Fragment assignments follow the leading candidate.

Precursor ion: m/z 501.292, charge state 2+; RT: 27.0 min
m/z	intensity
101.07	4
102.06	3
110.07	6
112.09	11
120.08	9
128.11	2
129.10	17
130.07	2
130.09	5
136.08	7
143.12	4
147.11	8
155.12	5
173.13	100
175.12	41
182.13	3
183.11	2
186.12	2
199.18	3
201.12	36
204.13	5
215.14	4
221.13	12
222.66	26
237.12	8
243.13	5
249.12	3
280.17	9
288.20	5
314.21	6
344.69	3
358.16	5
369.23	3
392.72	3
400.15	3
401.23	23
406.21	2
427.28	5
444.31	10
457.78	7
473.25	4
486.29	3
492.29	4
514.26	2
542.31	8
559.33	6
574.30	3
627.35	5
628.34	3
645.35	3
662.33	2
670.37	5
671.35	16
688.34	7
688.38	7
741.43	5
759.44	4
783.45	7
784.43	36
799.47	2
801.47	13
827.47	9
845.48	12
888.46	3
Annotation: 175.12 y1+ | 559.33 y4+ | 280.17 y4++ | 688.38 y5+ | 344.69 y5++ | 801.47 y6+ | 401.23 y6++ | 201.12 b2+ | 314.21 b3+ | 827.47 b7+ | 542.31 y4-NH3+ | 670.37 y5-H2O+ | 671.35 y5-NH3+ | 783.45 y6-H2O+ | 784.43 y6-NH3+ | 392.72 y6-NH3++ | 183.11 b2-H2O+ | 173.13 a2+ | 799.47 a7+ | 492.29 prec-H2O++ | 215.14 IE-CO internal | 243.13 IE internal | 514.26 ERLD internal | 102.06 imm(E) | 112.09 imm(R-NH3)
Suggested sequence: TVIERLDR (good)
Modified residues: none
Chemical formula: C42H76N14O14
Backbone bonds with an ion: 4 of 7
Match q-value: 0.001
Protein: ArhGAP9 (Arhgap9, Q1HDU4)
Position in protein: 345-352
Organism: Mus musculus
Neutral mass: 1000.569 Da
Order taken from the database: T1-V2, R5-D7

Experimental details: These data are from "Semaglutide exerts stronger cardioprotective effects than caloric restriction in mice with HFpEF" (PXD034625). The specimen is from Mus musculus. Aged female mice were fed a high-fat diet with angiotensin II infusion to model HFpEF, then treated with semaglutide, vehicle or pair feeding, and compared with chow controls. Left ventricle and plasma proteomes were measured. Recorded for this sample: material: blood plasma. The digest was prepared with trypsin. Fragmentation = HCD.